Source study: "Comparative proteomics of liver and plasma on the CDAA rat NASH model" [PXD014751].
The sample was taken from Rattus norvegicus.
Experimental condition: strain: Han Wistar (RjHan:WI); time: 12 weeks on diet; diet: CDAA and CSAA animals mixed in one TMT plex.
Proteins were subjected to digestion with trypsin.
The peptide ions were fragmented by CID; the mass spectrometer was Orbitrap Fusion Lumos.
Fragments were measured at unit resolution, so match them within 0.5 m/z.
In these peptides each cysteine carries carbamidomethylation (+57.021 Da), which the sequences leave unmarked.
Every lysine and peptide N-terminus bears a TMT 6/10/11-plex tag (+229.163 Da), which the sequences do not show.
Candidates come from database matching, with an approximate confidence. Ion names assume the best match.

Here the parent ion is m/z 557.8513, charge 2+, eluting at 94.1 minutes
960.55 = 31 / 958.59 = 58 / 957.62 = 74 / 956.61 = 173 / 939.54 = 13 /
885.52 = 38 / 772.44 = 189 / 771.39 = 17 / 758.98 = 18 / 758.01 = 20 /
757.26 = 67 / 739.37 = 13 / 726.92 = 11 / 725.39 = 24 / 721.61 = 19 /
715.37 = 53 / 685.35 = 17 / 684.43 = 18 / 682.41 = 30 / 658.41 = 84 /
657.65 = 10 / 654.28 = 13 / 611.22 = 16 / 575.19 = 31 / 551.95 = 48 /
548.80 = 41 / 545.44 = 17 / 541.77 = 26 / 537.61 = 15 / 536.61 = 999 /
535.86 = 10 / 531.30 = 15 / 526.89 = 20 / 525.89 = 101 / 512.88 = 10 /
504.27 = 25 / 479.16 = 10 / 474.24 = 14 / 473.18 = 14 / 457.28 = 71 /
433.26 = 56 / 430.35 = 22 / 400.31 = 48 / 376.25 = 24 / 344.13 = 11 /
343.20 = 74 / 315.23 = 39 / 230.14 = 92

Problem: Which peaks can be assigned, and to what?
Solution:
y(7)	772.44
y(5)	658.41
b(1)	343.20
b(3)	457.28
y(2)	433.26
y(6)	715.37
b(2)	400.31
prec-H2O++	548.80
a(1)	315.23
b(6)	682.41
y(3)	504.27
y(1)	376.25

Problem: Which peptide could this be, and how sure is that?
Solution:
1) LGGPGAGK | 0.99

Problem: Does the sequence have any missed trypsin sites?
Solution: No, none.

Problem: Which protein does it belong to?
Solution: UMP-CMP kinase (Cmpk1, Q4KM73), residues 9 to 16.

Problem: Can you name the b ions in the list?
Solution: b1, b2, b3 and b6.